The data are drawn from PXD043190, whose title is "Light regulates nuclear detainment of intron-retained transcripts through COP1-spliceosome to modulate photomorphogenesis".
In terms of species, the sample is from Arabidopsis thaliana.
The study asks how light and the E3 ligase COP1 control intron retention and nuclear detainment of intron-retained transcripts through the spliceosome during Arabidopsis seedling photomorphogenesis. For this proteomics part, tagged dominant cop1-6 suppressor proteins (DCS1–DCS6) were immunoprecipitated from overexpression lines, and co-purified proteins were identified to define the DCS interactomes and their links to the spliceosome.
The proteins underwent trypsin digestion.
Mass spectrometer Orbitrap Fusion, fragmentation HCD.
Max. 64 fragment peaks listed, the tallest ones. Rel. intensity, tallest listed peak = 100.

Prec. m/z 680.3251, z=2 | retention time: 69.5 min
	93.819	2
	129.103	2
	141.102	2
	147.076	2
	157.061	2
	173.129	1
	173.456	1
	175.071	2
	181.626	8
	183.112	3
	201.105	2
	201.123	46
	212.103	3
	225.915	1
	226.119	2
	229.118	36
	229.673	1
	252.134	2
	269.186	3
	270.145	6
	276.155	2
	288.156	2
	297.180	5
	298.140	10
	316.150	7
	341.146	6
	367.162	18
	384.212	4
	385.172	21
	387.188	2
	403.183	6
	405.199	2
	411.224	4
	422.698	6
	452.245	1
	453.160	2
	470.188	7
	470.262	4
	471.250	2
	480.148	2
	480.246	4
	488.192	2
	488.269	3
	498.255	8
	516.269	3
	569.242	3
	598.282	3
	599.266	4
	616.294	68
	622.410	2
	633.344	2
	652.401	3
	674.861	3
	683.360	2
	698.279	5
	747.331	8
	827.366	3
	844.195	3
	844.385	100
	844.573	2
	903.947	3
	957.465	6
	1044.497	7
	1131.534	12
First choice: DLSSLPMPNEEK (0.99)
Mods: none
Formula: C57H94N14O22S
Calculated monoisotopic mass: 1358.6388 Da
Matched intensity: 79%
Neutral mass: 1358.636 Da
Stretches of unproven order: D1-L2, P8-N9, E11-K12
Peaks accounted for: {"y7+": 844.385, "y5+": 616.294, "a2+": 201.123, "b2+": 229.118, "b4-H2O+": 385.172, "y10+": 1131.534, "b3-H2O+": 298.140, "b5-H2O+": 498.255, "y6+": 747.331, "y9+": 1044.497, "b3+": 316.150, "int PNEE": 470.188, "int PNE": 341.146, "y8+": 957.465, "b4+": 403.183, "y7++": 422.698, "int PMPNEE": 698.279, "y5-NH3+": 599.266, "int PN": 212.103, "b5+": 516.269, "int PMPNE": 569.242, "y5-H2O+": 598.282, "y7-NH3+": 827.366, "a5+": 488.269, "y3-H2O+": 387.188, "a3+": 288.156, "y1-H2O+": 129.103, "int SS": 175.071, "y3+": 405.199, "y2+": 276.155, "int SS-H2O": 157.061, "int SS-CO": 147.076}